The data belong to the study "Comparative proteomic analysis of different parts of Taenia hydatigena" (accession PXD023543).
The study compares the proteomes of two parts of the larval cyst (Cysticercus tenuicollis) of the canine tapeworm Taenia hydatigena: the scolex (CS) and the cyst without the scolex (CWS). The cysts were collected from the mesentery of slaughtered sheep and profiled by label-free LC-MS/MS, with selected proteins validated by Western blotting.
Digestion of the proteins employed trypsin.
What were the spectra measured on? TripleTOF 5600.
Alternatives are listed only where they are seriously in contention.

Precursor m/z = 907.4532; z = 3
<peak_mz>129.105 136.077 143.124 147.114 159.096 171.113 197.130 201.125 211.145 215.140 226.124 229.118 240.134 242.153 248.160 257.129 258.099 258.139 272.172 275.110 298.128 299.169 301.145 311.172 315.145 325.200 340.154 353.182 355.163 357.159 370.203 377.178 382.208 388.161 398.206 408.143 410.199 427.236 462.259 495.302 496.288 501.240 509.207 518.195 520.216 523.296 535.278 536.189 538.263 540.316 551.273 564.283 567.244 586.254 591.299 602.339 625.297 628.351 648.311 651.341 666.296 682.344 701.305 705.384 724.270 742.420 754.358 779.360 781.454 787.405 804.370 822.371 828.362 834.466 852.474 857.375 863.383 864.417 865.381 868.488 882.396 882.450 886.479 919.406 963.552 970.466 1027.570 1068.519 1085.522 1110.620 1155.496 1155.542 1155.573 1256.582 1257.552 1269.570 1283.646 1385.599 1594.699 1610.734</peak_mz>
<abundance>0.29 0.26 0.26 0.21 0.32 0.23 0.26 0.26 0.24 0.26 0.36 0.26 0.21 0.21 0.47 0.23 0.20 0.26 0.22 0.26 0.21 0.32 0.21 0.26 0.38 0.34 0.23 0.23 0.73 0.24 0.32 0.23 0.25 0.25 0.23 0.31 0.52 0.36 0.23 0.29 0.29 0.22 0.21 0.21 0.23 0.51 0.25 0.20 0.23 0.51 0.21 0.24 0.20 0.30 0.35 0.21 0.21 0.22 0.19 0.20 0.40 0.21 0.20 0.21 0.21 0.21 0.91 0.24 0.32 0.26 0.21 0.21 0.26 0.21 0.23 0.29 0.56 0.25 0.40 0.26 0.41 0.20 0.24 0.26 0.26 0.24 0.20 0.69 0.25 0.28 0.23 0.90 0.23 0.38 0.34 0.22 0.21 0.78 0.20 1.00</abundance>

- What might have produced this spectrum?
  {"GIANAILQSLEPQETSWQYEDVTK": "secure"}

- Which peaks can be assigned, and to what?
  147.114: y1, 248.160: y2, 462.259: y4, 591.299: y5, 754.358: y6, 1068.519: y8, 1155.542: y9, 1256.582: y10, 1385.599: y11, 1610.734: y13, 970.466: y16++, 171.113: b2, 242.153: b3, 427.236: b5, 540.316: b6, 781.454: b8, 868.488: b9, 1110.620: b11, 864.417: y7-H2O, 865.381: y7-NH3, 410.199: b5-NH3, 523.296: b6-NH3, 963.552: b10-H2O, 355.163: int(EPQ), 408.143: int(YED), 136.077: imm Y

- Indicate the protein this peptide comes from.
  Glucose 16-bisphosphate synthase (TcWFU_004246, A0ABR4QGW4, Taenia crassiceps), residues 660 to 683 (other genes whose proteins hold it: 1).

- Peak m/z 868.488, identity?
  What appears at m/z 868.488 is b9, namely the first 9 residues (GIANAILQS), charge 1+.